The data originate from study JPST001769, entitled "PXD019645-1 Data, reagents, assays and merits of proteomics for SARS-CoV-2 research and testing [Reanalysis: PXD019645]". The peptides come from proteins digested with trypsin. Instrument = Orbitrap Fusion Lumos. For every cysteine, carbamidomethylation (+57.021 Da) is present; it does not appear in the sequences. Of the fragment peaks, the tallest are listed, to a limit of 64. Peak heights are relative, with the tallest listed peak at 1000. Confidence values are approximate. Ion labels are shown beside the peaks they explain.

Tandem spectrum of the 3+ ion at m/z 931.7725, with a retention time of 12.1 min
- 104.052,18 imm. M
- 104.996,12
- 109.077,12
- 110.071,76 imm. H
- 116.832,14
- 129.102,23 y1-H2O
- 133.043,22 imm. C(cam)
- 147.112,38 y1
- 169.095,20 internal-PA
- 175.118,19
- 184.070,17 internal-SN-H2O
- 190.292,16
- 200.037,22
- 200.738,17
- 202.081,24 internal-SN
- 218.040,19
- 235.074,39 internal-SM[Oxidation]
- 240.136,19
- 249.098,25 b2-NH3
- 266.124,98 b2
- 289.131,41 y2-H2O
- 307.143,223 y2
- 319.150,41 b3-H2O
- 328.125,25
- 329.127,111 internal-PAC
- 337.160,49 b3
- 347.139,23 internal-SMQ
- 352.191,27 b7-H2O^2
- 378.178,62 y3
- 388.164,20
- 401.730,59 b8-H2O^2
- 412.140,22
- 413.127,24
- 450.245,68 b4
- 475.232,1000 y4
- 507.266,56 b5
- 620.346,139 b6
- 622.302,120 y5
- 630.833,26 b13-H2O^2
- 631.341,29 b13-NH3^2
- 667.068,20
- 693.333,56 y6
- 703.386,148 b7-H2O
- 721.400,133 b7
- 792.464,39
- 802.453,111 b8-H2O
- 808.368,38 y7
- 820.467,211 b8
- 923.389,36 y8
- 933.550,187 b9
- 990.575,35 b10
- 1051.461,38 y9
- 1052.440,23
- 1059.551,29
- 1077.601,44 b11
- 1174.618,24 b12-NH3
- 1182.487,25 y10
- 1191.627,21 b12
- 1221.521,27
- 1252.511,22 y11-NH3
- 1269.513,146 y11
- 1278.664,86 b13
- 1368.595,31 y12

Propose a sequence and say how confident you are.
1) HQALGITVLGSNSM[Oxidation]VSMQDDAFPACK - 99%

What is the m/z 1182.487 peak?
At m/z 1182.487 the ion is y10, which denotes the last 10 residues (MQDDAFPACK), charge 1+.

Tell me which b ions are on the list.
b2, b3, b4, b5, b6, b7, b8, b9, b10, b11, b12 and b13.